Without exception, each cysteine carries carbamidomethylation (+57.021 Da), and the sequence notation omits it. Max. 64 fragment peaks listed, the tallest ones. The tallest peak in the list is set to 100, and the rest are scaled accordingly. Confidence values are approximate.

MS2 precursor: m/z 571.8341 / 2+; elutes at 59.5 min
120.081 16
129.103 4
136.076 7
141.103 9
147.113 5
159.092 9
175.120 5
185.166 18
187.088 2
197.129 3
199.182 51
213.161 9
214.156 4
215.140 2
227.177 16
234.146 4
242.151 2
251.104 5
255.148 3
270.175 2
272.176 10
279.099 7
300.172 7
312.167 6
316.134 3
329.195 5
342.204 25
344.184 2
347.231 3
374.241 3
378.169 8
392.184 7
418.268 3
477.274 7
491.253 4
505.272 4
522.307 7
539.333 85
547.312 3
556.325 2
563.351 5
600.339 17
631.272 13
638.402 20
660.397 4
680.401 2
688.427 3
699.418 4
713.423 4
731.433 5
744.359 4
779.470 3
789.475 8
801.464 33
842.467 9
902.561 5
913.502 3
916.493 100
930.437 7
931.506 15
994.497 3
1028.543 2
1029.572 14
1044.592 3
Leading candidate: LLDYVPIGPR, probability 0.99
PTMs: none; Precursor error: +3.6 ppm; Bond coverage: 8 of 9; Source protein: Vesicle-fusing ATPase (NSF, A0A6J2FLY2); Protein's organism: Zalophus californianus; Order not fixed by the main ion series: P6-I7
Assignments:
120.081 16 n/a
129.103 4 n/a
136.076 7 Y immonium
141.103 9 n/a
147.113 5 n/a
159.092 9 n/a
175.120 5 y1
185.166 18 n/a
187.088 2 n/a
197.129 3 internal VP
199.182 51 a2
213.161 9 n/a
214.156 4 n/a
215.140 2 n/a
227.177 16 b2
234.146 4 n/a
242.151 2 n/a
251.104 5 internal DY-CO
255.148 3 y2-NH3
270.175 2 n/a
272.176 10 y2
279.099 7 internal DY
300.172 7 n/a
312.167 6 y3-NH3
316.134 3 n/a
329.195 5 y3
342.204 25 b3
344.184 2 n/a
347.231 3 n/a
374.241 3 n/a
378.169 8 internal DYV
392.184 7 internal LDY
418.268 3 n/a
477.274 7 a4
491.253 4 internal LDYV
505.272 4 b4
522.307 7 y5-NH3
539.333 85 y5
547.312 3 n/a
556.325 2 n/a
563.351 5 n/a
600.339 17 n/a
631.272 13 n/a
638.402 20 y6
660.397 4 n/a
680.401 2 n/a
688.427 3 n/a
699.418 4 n/a
713.423 4 n/a
731.433 5 n/a
744.359 4 n/a
779.470 3 n/a
789.475 8 n/a
801.464 33 y7
842.467 9 n/a
902.561 5 n/a
913.502 3 n/a
916.493 100 y8
930.437 7 n/a
931.506 15 n/a
994.497 3 n/a
1028.543 2 n/a
1029.572 14 y9
1044.592 3 n/a
Another precursor seems to contribute: QLITELVISK/2 at m/z 572.36, with y1 147.113, y2 234.146, b2 242.151, y3 347.231, y6 688.427, y7 789.475, y8 902.561

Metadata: Organism(s): Zalophus californianus. Experimental condition: material: cerebrospinal fluid; setting: stranded animals in rehabilitation, collected post-mortem. Digestion was done with trypsin. Note that the instrument was Orbitrap Fusion Lumos.